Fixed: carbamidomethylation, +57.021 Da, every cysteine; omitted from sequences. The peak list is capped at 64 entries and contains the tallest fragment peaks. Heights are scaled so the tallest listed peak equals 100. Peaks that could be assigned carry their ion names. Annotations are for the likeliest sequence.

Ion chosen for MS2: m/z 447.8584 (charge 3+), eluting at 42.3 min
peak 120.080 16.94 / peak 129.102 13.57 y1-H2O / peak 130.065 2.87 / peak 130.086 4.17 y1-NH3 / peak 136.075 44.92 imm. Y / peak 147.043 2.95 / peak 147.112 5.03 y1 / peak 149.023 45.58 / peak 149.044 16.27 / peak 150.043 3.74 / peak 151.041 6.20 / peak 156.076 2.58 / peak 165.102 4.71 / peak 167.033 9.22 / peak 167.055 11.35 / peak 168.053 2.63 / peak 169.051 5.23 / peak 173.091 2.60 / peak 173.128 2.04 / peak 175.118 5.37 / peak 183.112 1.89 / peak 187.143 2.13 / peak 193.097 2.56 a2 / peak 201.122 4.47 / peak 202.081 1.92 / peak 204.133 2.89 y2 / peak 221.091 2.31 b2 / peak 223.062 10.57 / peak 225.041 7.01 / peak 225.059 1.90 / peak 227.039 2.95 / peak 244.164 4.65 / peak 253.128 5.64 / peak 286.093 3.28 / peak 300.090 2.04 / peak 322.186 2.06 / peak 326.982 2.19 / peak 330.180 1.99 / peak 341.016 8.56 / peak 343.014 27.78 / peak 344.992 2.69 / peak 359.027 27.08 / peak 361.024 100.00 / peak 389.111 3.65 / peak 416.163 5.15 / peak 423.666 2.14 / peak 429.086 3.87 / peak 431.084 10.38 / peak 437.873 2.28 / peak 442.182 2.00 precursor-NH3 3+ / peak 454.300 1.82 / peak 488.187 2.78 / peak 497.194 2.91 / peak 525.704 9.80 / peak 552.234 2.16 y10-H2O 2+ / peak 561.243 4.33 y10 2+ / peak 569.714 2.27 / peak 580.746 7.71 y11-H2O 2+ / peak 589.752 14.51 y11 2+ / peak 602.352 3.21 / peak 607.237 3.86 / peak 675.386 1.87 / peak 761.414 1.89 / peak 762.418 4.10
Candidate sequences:
* YGPNELPAEEGK and a calcium ion in place of two protons (+37.947 Da), position not fixed by the fragments, 30%
Measured neutral mass: 1340.553 Da

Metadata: The biological material was derived from Mus musculus. The sample: strain: C57BL/6J; material: quadriceps muscle; extract: multiplexed kinase inhibitor bead enrichment. The peptides come from proteins digested with trypsin. Instrument: Q Exactive HF; fragmentation: HCD.